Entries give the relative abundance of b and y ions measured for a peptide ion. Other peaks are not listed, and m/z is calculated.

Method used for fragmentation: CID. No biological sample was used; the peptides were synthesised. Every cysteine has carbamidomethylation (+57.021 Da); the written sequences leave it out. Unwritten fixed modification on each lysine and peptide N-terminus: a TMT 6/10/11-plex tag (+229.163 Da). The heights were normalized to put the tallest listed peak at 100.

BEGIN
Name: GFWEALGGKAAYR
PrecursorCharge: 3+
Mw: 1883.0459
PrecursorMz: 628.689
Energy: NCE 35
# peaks
287.192, 5% (b1)
338.182, 5% (y2)
409.219, 3% (y3)
434.260, 10% (b2)
447.772, 5% (y6++)
476.282, 8% (y7++)
480.257, 5% (y4)
532.824, 13% (y8++)
568.343, 100% (y9++)
620.339, 8% (b3)
702.906, 28% (b9++)
725.904, 26% (y11++)
738.424, 38% (b10++)
749.382, 54% (b4)
773.943, 56% (b11++)
799.438, 15% (y12++)
820.419, 33% (b5)
855.474, 44% (b12++)
894.536, 3% (y6)
933.503, 10% (b6)
951.557, 15% (y7)
990.525, 3% (b7)
1047.546, 3% (b8)
1064.641, 8% (y8)
1135.678, 5% (y9)
END

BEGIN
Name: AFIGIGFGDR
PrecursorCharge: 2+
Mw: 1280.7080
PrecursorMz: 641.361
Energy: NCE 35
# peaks
290.146, 2% (y2)
301.207, 34% (b1)
347.167, 4% (y3)
448.276, 56% (b2)
491.261, 1% (y9++)
494.236, 4% (y4)
551.257, 21% (y5)
561.360, 50% (b3)
618.381, 47% (b4)
664.341, 10% (y6)
721.363, 67% (y7)
731.465, 47% (b5)
788.487, 36% (b6)
834.447, 44% (y8)
935.555, 24% (b7)
981.515, 54% (y9)
992.577, 10% (b8)
1107.604, 100% (b9)
END

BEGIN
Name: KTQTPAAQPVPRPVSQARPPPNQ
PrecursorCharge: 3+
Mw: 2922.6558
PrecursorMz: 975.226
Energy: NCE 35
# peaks
358.172, 7% (y3)
408.771, 2% (b3++)
455.225, 23% (y4)
459.295, 7% (b4++)
507.821, 1% (b5++)
543.340, 15% (b6++)
552.278, 40% (y5)
578.858, 22% (b7++)
587.428, 39% (b1)
595.817, 1% (y11++)
642.887, 83% (b8++)
688.476, 10% (b2)
691.414, 7% (b9++)
708.379, 3% (y6)
722.394, 7% (y13++)
740.948, 21% (b10++)
771.929, 6% (y14++)
779.416, 9% (y7)
789.474, 5% (b11++)
816.534, 15% (b3)
820.455, 21% (y15++)
867.525, 36% (b12++)
884.484, 7% (y16++)
907.474, 3% (y8)
916.051, 2% (b13++)
917.582, 46% (b4)
920.003, 9% (y17++)
955.521, 11% (y18++)
965.586, 7% (b14++)
994.506, 8% (y9)
1004.048, 29% (y19++)
1009.102, 3% (b15++)
1054.572, 17% (y20++)
1073.131, 10% (b16++)
1085.672, 7% (b6)
1093.575, 3% (y10)
1108.649, 17% (b17++)
1118.601, 17% (y21++)
1156.709, 21% (b7)
1169.125, 100% (y22++)
1186.700, 64% (b18++)
1190.628, 45% (y11)
1283.753, 8% (b20++)
1284.768, 36% (b8)
1332.279, 1% (b21++)
1381.820, 5% (b9)
1389.301, 1% (b22++)
1443.781, 5% (y13)
1480.889, 13% (b10)
1542.850, 1% (y14)
1577.942, 1% (b11)
1639.903, 2% (y15)
1734.043, 1% (b12)
END

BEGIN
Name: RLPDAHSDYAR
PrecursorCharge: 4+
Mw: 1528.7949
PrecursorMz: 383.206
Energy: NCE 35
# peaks
175.119, 12% (y1)
193.639, 6% (b1++)
246.156, 12% (y2)
250.181, 1% (b2++)
273.796, 1% (y7+++)
298.708, 44% (b3++)
306.143, 16% (y5++)
374.672, 100% (y6++)
386.271, 4% (b1)
391.740, 16% (b5++)
409.219, 81% (y3)
410.191, 65% (y7++)
428.889, 4% (b9+++)
452.568, 9% (b10+++)
460.269, 85% (b6++)
467.704, 7% (y8++)
499.355, 3% (b2)
503.785, 6% (b7++)
516.231, 4% (y9++)
524.246, 16% (y4)
561.299, 6% (b8++)
611.278, 18% (y5)
END

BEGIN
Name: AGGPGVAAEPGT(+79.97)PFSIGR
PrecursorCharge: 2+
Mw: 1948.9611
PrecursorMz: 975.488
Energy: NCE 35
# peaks
301.207, 3% (b1)
345.224, 3% (y3)
358.229, 3% (b2)
415.250, 4% (b3)
432.257, 4% (y4)
506.237, 2% (y9++)
512.303, 1% (b4)
569.324, 3% (b5)
570.758, 3% (y10++)
579.325, 1% (y5)
606.276, 1% (y11++)
641.795, 3% (y12++)
668.393, 12% (b6)
676.378, 100% (y6)
691.329, 1% (y13++)
719.840, 1% (y14++)
739.430, 10% (b7)
768.366, 2% (y15++)
796.877, 7% (y16++)
810.467, 9% (b8)
825.388, 3% (y17++)
857.392, 3% (y7)
914.413, 9% (y8)
939.510, 79% (b9)
1011.466, 28% (y9)
1036.562, 1% (b10)
1093.584, 3% (b11)
1140.509, 1% (y10)
1211.546, 2% (y11)
1274.598, 2% (b12)
1282.583, 5% (y12)
1381.651, 1% (y13)
1438.673, 2% (y14)
1518.719, 5% (b14)
1535.725, 3% (y15)
1592.747, 2% (y16)
1649.768, 2% (y17)
1775.857, 3% (b17)
END

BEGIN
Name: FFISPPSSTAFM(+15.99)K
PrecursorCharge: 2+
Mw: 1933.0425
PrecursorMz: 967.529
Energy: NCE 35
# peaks
376.276, 6% (y1)
377.239, 20% (b1)
523.311, 6% (y2)
524.307, 48% (b2)
605.821, 13% (y9++)
637.391, 61% (b3)
670.380, 3% (y3)
724.423, 100% (b4)
741.417, 3% (y4)
821.476, 2% (b5)
842.464, 3% (y5)
918.529, 1% (b6)
929.496, 3% (y6)
1005.561, 3% (b7)
1016.528, 4% (y7)
1092.593, 2% (b8)
1113.581, 10% (y8)
1193.640, 4% (b9)
1210.634, 79% (y9)
1264.677, 5% (b10)
1297.666, 46% (y10)
1410.750, 10% (y11)
1411.746, 8% (b11)
1557.818, 8% (y12)
1558.781, 7% (b12)
END

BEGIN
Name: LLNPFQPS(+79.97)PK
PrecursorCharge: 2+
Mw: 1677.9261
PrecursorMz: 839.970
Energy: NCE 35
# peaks
343.254, 10% (b1)
376.276, 46% (y1)
456.338, 14% (b2)
473.328, 100% (y2)
506.757, 5% (y6++)
555.283, 3% (y7++)
570.381, 34% (b3)
612.305, 3% (y8++)
640.327, 13% (y3)
667.434, 5% (b4)
668.847, 4% (y9++)
737.380, 41% (y4)
814.502, 10% (b5)
942.561, 84% (b6)
1012.507, 7% (y6)
1109.559, 47% (y7)
1206.612, 6% (b8)
1223.602, 3% (y8)
1303.665, 4% (b9)
1336.686, 6% (y9)
END

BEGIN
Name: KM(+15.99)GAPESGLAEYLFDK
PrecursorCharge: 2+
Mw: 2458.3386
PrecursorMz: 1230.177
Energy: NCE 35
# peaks
376.276, 100% (y1)
491.303, 25% (y2)
587.428, 75% (b1)
638.371, 50% (y3)
751.455, 25% (y4)
799.419, 25% (y12++)
862.522, 50% (b4)
914.518, 75% (y5)
1042.542, 50% (b15++)
1043.561, 50% (y6)
1088.617, 25% (b6)
1114.598, 25% (y7)
1284.704, 25% (y9)
1371.736, 50% (y10)
1597.831, 100% (y12)
END

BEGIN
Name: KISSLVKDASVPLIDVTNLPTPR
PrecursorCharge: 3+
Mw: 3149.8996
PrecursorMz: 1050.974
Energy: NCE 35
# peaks
399.727, 1% (y7++)
470.272, 4% (y4)
494.334, 2% (b5++)
506.775, 2% (y9++)
543.868, 1% (b6++)
583.356, 5% (y5)
587.428, 14% (b1)
697.399, 4% (y6)
700.512, 6% (b2)
722.497, 11% (b7++)
780.010, 100% (b8++)
787.544, 4% (b3)
798.447, 7% (y7)
815.529, 27% (b9++)
859.045, 68% (b10++)
874.576, 7% (b4)
897.515, 49% (y8)
908.579, 91% (b11++)
957.106, 5% (b12++)
987.660, 22% (b5)
1012.542, 23% (y9)
1013.648, 19% (b13++)
1033.096, 27% (y17++)
1070.190, 2% (b14++)
1082.631, 10% (y18++)
1086.729, 7% (b6)
1125.626, 5% (y10)
1127.703, 49% (b15++)
1177.237, 6% (b16++)
1182.689, 2% (y20++)
1226.205, 5% (y21++)
1227.761, 5% (b17++)
1238.710, 4% (y11)
1282.747, 14% (y22++)
1284.783, 7% (b18++)
1335.763, 68% (y12)
1341.325, 6% (b19++)
1389.851, 2% (b20++)
1434.832, 7% (y13)
1440.375, 2% (b21++)
1443.987, 1% (b7)
1488.901, 10% (b22++)
1521.864, 11% (y14)
1559.014, 2% (b8)
1592.901, 15% (y15)
1707.928, 2% (y16)
1717.083, 1% (b10)
1816.151, 4% (b11)
END

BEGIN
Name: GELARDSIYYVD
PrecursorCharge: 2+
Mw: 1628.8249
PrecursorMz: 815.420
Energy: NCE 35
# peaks
287.192, 1% (b1)
416.234, 5% (b2)
436.245, 9% (b6++)
479.761, 4% (b7++)
529.318, 4% (b3)
536.303, 5% (b8++)
600.355, 4% (b4)
607.806, 2% (y10++)
617.835, 30% (b9++)
672.324, 1% (y5)
699.367, 100% (b10++)
748.901, 86% (b11++)
756.457, 2% (b5)
759.356, 8% (y6)
871.484, 9% (b6)
958.516, 2% (b7)
1030.484, 2% (y8)
1071.600, 4% (b8)
1101.521, 2% (y9)
1214.605, 3% (y10)
1234.663, 7% (b9)
1397.726, 4% (b10)
END

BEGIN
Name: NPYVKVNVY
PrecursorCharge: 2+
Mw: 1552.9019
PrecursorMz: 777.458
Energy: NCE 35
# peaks
344.213, 32% (b1)
441.266, 2% (b2)
530.831, 16% (b5++)
580.366, 16% (b6++)
604.329, 7% (b3)
605.855, 3% (y8++)
637.387, 100% (b7++)
686.921, 97% (b8++)
703.398, 10% (b4)
851.519, 13% (y5)
950.587, 6% (y6)
1060.656, 2% (b5)
1113.651, 2% (y7)
1159.724, 2% (b6)
1210.703, 43% (y8)
END

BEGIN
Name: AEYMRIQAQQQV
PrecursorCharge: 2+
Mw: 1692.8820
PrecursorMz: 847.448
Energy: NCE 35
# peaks
301.207, 5% (b1)
374.203, 1% (y3)
430.250, 13% (b2)
497.273, 2% (b6++)
502.262, 1% (y4)
561.302, 6% (b7++)
573.299, 2% (y5)
593.313, 9% (b3)
596.821, 3% (b8++)
632.827, 17% (y10++)
660.850, 20% (b9++)
697.348, 1% (y11++)
701.358, 2% (y6)
724.354, 37% (b4)
788.909, 100% (b11++)
814.442, 15% (y7)
880.455, 8% (b5)
970.543, 6% (y8)
993.539, 6% (b6)
1101.583, 6% (y9)
1121.598, 15% (b7)
1192.635, 10% (b8)
1264.647, 17% (y10)
1320.693, 13% (b9)
1393.689, 8% (y11)
1448.752, 8% (b10)
END